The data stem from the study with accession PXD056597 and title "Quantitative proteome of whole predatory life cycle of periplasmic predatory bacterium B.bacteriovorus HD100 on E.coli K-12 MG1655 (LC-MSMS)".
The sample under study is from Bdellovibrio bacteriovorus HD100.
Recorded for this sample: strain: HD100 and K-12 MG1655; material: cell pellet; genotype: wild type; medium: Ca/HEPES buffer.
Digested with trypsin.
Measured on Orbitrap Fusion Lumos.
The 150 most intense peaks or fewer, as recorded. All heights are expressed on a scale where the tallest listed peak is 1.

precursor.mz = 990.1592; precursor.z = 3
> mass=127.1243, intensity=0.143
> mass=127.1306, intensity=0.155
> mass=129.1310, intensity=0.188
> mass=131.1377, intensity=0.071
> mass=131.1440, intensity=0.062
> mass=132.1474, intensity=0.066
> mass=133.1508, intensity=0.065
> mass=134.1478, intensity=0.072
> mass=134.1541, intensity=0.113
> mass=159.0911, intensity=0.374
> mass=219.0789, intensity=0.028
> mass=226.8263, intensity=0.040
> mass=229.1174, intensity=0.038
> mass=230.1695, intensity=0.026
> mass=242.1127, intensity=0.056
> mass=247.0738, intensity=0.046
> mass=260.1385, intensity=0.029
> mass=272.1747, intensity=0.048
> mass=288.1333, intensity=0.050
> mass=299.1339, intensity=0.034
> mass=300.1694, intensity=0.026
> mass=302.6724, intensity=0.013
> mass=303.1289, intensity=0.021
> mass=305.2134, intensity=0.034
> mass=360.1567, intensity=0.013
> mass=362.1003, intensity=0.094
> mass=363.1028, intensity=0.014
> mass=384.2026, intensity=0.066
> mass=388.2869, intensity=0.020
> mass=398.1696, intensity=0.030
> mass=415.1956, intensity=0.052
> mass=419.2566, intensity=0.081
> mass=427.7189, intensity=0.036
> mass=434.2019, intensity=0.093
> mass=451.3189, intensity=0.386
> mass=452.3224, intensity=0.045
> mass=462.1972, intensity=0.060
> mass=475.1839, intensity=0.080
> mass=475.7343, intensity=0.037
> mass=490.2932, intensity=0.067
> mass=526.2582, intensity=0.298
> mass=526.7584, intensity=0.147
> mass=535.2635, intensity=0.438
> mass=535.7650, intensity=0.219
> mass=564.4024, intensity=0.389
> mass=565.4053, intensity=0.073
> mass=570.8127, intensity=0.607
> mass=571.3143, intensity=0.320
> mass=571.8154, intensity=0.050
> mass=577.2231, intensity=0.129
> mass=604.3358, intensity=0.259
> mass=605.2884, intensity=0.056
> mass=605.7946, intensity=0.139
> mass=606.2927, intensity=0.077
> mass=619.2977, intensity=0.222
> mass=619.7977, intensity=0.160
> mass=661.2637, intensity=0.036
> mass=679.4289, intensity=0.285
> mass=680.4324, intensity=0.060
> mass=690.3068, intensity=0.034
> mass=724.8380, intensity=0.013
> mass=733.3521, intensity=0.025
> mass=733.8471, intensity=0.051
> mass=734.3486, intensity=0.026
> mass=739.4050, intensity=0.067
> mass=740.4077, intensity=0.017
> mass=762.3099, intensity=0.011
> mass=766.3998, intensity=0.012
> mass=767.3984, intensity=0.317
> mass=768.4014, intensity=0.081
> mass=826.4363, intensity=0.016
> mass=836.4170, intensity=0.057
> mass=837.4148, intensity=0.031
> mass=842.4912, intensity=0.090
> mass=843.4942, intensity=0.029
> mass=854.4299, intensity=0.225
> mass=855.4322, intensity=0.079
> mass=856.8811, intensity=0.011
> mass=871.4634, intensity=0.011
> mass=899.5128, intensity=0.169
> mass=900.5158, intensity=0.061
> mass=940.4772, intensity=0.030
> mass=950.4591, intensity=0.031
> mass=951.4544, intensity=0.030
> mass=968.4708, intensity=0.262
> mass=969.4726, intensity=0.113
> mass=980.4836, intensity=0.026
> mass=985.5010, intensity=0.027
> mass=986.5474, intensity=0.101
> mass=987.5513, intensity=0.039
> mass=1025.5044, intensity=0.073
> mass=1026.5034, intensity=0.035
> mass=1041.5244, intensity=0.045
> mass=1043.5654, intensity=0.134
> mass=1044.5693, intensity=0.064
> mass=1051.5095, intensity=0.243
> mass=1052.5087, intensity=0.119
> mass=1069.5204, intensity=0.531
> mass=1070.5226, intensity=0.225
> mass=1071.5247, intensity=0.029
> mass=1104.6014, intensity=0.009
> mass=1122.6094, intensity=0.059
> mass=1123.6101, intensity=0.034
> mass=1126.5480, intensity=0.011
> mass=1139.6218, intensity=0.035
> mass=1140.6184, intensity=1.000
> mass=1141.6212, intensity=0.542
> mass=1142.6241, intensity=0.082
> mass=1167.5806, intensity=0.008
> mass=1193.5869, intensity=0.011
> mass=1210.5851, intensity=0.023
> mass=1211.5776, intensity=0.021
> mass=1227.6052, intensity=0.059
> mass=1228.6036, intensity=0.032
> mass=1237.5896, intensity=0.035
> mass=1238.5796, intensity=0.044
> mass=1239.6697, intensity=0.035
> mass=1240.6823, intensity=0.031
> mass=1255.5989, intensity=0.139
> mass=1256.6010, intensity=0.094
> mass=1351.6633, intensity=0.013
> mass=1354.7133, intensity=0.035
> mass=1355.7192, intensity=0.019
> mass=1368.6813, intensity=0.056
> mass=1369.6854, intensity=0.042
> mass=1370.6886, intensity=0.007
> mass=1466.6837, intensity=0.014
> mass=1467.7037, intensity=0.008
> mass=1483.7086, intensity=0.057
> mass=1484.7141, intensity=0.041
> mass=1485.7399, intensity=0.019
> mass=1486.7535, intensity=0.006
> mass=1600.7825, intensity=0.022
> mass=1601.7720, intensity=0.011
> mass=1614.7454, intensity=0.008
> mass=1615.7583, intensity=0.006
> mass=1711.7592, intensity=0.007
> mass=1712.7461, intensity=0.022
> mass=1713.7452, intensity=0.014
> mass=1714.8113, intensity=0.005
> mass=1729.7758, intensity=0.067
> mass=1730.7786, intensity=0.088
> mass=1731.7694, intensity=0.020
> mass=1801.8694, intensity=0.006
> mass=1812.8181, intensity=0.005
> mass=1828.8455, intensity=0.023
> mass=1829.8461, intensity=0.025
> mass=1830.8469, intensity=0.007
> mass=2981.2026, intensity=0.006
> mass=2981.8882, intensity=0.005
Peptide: (tmtpro)-NANYSNTWIDMDVPGSGYDLK(tmtpro) 0.99
Error: -0.4 ppm
Bonds covered: 20 of 20
Protein match: Similar to cell wall-associated protein wapA (Bd0109, Q6MRH5)
Residues: 24-44
Protein's organism: Bdellovibrio bacteriovorus
Order not fixed by the main ion series: none
Explained peaks:
y1: 451.3189
y2: 564.4024
y3: 679.4289
y4: 842.4912
y5: 899.5128
y6: 986.5474
y7: 1043.5654
y8: 1140.6184
y8^2+: 570.8127
y10: 1354.7133
y12: 1600.7825
b1: 419.2566
b2: 490.2932
b3: 604.3358
b4: 767.3984
b5: 854.4299
b6: 968.4708
b7: 1069.5204
b8: 1255.5989
b9: 1368.6813
b10: 1483.7086
b11: 1614.7454
b12: 1729.7758
b13: 1828.8455
y8-H2O: 1122.6094
b5-H2O: 836.4170
b7-H2O: 1051.5095
b8-H2O: 1237.5896
b8-NH3: 1238.5796
b9-NH3: 1351.6633
b10-NH3: 1466.6837
b12-H2O: 1711.7592
b12-NH3: 1712.7461
a4: 739.4050
a5: 826.4363
a6: 940.4772
a7: 1041.5244
a8: 1227.6052
int. DM-CO: 219.0789
int. ID: 229.1174
int. PGS: 242.1127
int. DM: 247.0738
int. TW-CO: 260.1385
int. WI-CO: 272.1747
int. TW: 288.1333
int. PGSG: 299.1339
int. WI: 300.1694
int. SNT: 303.1289
int. IDM: 360.1567
int. DMD: 362.1003
int. WID: 415.1956
int. PGSGY: 462.1972
int. IDMD: 475.1839
int. PGSGYD: 577.2231
immonium W: 159.0911
intact tag: 305.2134
tag reporter: 127.1243
tag reporter: 127.1306
tag reporter: 129.1310
tag reporter: 131.1377
tag reporter: 131.1440
tag reporter: 132.1474
tag reporter: 133.1508
tag reporter: 134.1478
tag reporter: 134.1541
int. DMD isotope: 363.1028
y1 isotope: 452.3224
y2 isotope: 565.4053
y8^2+ isotope: 571.3143
y8^2+ 2nd isotope: 571.8154
y3 isotope: 680.4324
a4 isotope: 740.4077
b4 isotope: 768.4014
b5-H2O isotope: 837.4148
y4 isotope: 843.4942
b5 isotope: 855.4322
y5 isotope: 900.5158
b6 isotope: 969.4726
y6 isotope: 987.5513
y7 isotope: 1044.5693
b7-H2O isotope: 1052.5087
b7 isotope: 1070.5226
b7 2nd isotope: 1071.5247
y8-H2O isotope: 1123.6101
y8 isotope: 1141.6212
y8 2nd isotope: 1142.6241
a8 isotope: 1228.6036
b8 isotope: 1256.6010
y10 isotope: 1355.7192
b9 isotope: 1369.6854
b9 2nd isotope: 1370.6886
b10 isotope: 1484.7141
b11 isotope: 1615.7583
b12-NH3 isotope: 1713.7452
b12 isotope: 1730.7786
b12 2nd isotope: 1731.7694
b13 isotope: 1829.8461
b13 2nd isotope: 1830.8469